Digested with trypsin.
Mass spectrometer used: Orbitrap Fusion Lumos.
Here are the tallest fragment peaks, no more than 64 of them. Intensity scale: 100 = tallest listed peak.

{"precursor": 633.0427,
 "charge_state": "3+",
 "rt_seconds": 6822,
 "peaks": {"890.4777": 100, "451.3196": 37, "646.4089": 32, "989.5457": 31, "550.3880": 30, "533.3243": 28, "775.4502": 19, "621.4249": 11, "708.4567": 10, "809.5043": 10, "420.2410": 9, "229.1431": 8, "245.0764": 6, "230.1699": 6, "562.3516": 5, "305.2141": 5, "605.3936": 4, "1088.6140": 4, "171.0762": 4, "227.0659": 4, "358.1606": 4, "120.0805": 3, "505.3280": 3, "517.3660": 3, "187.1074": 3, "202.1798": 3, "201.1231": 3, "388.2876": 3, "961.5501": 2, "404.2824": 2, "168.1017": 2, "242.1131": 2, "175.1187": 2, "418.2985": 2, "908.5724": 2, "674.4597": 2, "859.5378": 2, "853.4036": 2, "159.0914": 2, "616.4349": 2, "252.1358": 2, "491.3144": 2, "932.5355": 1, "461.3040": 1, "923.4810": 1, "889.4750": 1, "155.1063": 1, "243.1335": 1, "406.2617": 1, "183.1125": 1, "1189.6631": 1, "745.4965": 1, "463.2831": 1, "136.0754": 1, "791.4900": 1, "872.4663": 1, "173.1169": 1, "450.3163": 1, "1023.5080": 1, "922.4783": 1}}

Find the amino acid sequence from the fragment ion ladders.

Neutral precursor mass: 1896.106 Da, from m/z 633.0427 at charge 3+.

Here is the y series, read from the C-terminus and starting from water plus a proton (19.018):
y1 451.3196: +432.3018 = K(+304.21)
y2 550.3880: +99.0684 = V
y3 621.4249: +71.0369 = A
y4 708.4567: +87.0318 = S
y5 809.5043: +101.0476 = T
y6 908.5724: +99.0681 = V
From the last y ion to the whole peptide (MH+): 988.54 = a gap (residues unknown)

b series from the N-terminal end, starting value H+ (1.007):
b1 420.2410: +419.2337 = D with the terminal +304.21
b2 533.3243: +113.0833 = L/I
b3 646.4089: +113.0846 = L/I
b4 775.4502: +129.0413 = E
b5 890.4777: +115.0275 = D
b6 989.5457: +99.0680 = V
b7 1088.6140: +99.0683 = V
b8 1189.6631: +101.0491 = T

Matched to (tmtpro)-DILEDVVTSAVK(tmtpro), 1896.106 Da calc. The steps do not tell L from I, so the letters chosen there are not shown by the ladders.

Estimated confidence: 0.99
Annotation: 451.32 = y1; 550.39 = y2; 621.42 = y3; 708.46 = y4; 809.50 = y5; 908.57 = y6; 420.24 = b1; 533.32 = b2; 646.41 = b3; 775.45 = b4; 890.48 = b5; 989.55 = b6; 1088.61 = b7; 1189.66 = b8; 791.49 = y5-H2O; 872.47 = b5-H2O; 505.33 = a2; 961.55 = a6; 183.11 = int(VT-H2O); 201.12 = int(VT); 227.07 = int(ED-H2O); 243.13 = int(LE); 245.08 = int(ED); 358.16 = int(LED); 305.21 = cleaved tag